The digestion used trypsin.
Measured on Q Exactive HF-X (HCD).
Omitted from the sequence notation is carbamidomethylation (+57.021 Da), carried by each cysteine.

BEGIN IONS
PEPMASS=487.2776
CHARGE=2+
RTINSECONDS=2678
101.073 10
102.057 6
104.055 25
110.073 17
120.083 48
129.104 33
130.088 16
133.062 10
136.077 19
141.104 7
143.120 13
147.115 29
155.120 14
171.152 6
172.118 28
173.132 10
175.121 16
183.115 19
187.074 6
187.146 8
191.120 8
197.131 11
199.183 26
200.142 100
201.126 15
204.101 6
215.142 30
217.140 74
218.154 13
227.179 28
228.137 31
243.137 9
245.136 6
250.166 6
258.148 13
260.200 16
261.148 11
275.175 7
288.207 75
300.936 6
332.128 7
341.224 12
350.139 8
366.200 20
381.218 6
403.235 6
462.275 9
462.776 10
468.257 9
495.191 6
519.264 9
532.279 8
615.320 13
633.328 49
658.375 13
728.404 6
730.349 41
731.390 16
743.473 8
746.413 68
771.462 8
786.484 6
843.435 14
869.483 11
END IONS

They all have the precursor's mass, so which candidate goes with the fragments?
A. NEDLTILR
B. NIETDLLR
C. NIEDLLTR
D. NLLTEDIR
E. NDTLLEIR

D, namely NLLTEDIR.

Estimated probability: 0.98
Annotated peaks: 102.057 imm(E), 175.121 y1+, 200.142 a2+, 228.137 b2+, 288.207 y2+, 341.224 b3+, 403.235 y3+, 532.279 y4+, 615.320 y5-H2O+, 633.328 y5+, 728.404 y6-H2O+, 746.413 y6+